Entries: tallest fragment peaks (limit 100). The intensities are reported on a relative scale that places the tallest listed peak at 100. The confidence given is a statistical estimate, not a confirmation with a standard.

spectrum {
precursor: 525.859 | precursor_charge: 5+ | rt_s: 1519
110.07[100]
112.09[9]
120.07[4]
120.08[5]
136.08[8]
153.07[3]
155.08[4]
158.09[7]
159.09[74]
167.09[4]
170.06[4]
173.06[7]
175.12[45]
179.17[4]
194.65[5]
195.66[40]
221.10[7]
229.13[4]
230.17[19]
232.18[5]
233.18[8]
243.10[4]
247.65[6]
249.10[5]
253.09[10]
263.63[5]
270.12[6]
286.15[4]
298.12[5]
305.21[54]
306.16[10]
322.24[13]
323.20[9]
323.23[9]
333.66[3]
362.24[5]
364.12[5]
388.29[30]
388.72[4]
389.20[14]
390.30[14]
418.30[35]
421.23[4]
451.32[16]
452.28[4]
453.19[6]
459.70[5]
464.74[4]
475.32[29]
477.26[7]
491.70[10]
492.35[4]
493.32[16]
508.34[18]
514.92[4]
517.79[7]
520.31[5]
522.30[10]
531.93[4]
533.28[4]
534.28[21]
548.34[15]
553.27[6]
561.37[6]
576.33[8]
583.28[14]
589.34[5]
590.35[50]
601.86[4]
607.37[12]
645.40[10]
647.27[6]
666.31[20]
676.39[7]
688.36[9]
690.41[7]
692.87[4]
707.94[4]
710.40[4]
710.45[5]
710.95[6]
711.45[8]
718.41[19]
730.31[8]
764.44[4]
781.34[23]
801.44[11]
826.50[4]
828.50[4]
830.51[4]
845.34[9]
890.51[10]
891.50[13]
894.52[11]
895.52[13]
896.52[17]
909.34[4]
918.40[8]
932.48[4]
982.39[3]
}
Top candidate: [TMTpro]-IGDQWDK[TMTpro]QHDM[Oxidation]GHM[Oxidation]MR (90%); else [TMTpro]-IGDQWDK[TMTpro]QHDM[Oxidation]GHMM[Oxidation]R (5%)
Mods: a TMTpro tag on the N-terminus, a TMTpro tag on K7, oxidation on M11 and oxidation on M14 | Formula: C98[13C]14H175N29[15N]4O33S3 | Bonds covered: 9 of 15 | Taxon: Homo sapiens | Measured neutral mass: 2624.259 Da | Order taken from the database: W5-H9, D10-M11, G12-H13
Ion assignments for the first candidate:
- 110.07: imm(H)
- 112.09: imm(R-NH3)
- 158.09: y1-NH3+
- 159.09: imm(W)
- 175.12: y1+
- 305.21: cleaved tag
- 306.16: y2+
- 389.20: y3-CH4SO+
- 390.30: a1+
- 418.30: b1+
- 453.19: y3+
- 475.32: b2+
- 583.28: y5-CH4SO+
- 590.35: b3+
- 647.27: y5+
- 676.39: internal-DK[TMTpro]Q
- 690.41: a4+
- 718.41: b4+
- 730.31: y6-CH4SO+
- 845.34: y7-CH4SO+
- 909.34: y7+
- 982.39: y8-CH4SO+

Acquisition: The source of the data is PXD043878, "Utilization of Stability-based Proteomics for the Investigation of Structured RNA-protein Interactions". Species of origin: Homo sapiens. Conditions of this sample: strain: LNCaP; material: nuclear lysate. The digesting enzyme was trypsin. Note that the data were acquired on Orbitrap Exploris 480 with HCD fragmentation.